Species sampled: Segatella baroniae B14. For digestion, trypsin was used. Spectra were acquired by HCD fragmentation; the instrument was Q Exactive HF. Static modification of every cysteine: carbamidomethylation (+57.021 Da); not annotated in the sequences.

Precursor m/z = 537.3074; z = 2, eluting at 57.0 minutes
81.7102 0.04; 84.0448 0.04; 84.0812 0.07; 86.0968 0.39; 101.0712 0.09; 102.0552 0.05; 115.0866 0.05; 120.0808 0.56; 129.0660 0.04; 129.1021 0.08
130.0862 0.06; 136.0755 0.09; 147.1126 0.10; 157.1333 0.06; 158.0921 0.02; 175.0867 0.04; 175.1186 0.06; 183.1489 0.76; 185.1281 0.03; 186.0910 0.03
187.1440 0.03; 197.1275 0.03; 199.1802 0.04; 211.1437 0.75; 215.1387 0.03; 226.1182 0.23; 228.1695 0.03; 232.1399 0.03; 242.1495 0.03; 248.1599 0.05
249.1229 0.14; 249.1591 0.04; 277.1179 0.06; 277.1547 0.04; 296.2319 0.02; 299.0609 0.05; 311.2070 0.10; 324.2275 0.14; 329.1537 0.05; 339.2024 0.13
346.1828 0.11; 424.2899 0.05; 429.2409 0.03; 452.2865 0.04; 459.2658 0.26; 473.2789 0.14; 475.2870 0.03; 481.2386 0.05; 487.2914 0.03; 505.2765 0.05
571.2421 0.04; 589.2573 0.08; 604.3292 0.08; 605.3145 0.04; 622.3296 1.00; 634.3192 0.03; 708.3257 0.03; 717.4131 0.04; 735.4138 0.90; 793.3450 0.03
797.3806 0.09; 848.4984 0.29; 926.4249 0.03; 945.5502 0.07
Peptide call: GAPLIYINGR
Confidence in the match: 0.99
Matched intensity: 71%
Backbone bonds with an ion: 8 of 9
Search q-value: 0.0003
From protein: Outer membrane protein beta-barrel domain-containing protein (PBR_2786, D8DZ73)
Position in protein: 230-239
Measured neutral mass: 1072.600 Da
Stretches of unproven order: G1-A2
Ions assigned:
- 86.0968: imm L/I
- 101.0712: a2
- 129.0660: b2
- 136.0755: imm Y
- 158.0921: y1-NH3
- 175.1186: y1
- 183.1489: int. PL-CO
- 211.1437: int. PL
- 226.1182: b3
- 232.1399: y2
- 249.1591: int. IY-CO
- 277.1547: int. IY
- 311.2070: a4
- 324.2275: int. PLI
- 329.1537: y3-NH3
- 339.2024: b4
- 346.1828: y3
- 424.2899: a5
- 452.2865: b5
- 459.2658: y4
- 473.2789: y8(2+)
- 487.2914: int. PLIY
- 622.3296: y5
- 735.4138: y6
- 848.4984: y7
- 945.5502: y8
Probably mixed in: DRETSFGTLENITK, charge 3, m/z 537.60; its peaks: y1 147.1126, y2 248.1599, y4 475.2870, b5 589.2573, y5 604.3292, y6 717.4131, b7 793.3450